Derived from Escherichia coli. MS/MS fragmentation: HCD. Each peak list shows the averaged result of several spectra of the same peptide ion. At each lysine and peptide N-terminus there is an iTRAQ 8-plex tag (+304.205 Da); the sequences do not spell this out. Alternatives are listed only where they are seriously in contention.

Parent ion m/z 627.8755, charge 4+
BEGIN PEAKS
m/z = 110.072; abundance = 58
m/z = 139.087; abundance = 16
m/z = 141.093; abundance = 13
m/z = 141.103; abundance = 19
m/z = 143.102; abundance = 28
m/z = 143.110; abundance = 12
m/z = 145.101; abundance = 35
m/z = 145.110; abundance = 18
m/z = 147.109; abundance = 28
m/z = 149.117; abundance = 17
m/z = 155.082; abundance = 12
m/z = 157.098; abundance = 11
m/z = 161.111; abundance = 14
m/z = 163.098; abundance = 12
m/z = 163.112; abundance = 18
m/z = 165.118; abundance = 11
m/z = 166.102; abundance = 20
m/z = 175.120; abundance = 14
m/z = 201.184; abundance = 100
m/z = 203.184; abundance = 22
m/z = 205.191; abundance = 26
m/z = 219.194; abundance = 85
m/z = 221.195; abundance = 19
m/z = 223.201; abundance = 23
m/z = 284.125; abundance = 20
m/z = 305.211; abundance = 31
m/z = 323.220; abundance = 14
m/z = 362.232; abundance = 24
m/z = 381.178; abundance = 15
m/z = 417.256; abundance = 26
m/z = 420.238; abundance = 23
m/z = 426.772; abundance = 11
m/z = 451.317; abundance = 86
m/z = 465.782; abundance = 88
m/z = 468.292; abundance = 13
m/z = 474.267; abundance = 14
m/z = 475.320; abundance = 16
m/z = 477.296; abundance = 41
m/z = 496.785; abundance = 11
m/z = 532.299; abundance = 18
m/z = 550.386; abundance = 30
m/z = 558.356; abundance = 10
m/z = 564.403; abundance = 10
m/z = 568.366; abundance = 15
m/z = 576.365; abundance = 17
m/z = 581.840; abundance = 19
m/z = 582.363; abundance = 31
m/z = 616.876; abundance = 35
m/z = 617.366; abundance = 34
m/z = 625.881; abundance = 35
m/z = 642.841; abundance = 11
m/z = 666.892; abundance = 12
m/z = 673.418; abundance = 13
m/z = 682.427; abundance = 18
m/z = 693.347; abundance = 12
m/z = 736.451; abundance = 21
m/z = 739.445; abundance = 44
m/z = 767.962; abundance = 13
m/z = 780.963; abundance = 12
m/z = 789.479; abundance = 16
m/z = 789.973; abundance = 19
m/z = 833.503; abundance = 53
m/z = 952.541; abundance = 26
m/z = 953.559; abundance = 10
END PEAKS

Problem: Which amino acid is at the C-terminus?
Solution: Lysine, written K.

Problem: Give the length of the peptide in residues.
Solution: 15 amino acid residues.

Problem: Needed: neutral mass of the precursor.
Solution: 2507.473 Da, found by subtracting 1.00728 from the m/z and multiplying the difference by 4.

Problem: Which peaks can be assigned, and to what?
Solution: 155.082 = int PG, 284.125 = int PGE, 305.211 = tag ion, 381.178 = int PPGE, 417.256 = y5(2+), 420.238 = b1, 426.772 = b2(2+), 451.317 = y1, 465.782 = y6(2+), 468.292 = b3-H2O(2+), 477.296 = b3(2+), 550.386 = y2, 582.363 = b5(2+), 616.876 = b6-H2O(2+), 617.366 = b6-NH3(2+), 625.881 = b6(2+), 673.418 = b7-H2O(2+), 682.427 = b7(2+), 736.451 = y4, 739.445 = b8(2+), 780.963 = b9-H2O(2+), 789.973 = b9(2+), 833.503 = y5

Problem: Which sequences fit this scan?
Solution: DKTPLSLNTPPGEVK [firm]

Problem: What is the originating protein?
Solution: Phytase AppA (appA, P07102), residues 384 to 398.

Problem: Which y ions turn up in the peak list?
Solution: y1, y2, y4, y5 and y6.